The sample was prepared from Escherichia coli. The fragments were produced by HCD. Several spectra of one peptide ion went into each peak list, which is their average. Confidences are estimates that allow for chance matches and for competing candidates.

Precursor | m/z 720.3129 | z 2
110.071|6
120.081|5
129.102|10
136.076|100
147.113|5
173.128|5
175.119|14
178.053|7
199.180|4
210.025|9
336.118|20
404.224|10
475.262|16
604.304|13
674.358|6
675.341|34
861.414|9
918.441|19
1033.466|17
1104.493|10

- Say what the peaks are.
  175.119 is y1; 404.224 is y4; 475.262 is y5; 604.304 is y6; 675.341 is y7; 861.414 is y8; 918.441 is y9; 1033.466 is y10; 336.118 is b3; 136.076 is imm Y

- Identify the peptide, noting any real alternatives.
  DGYADGWAQ(+0.98)AGTAR
P(correct): 99%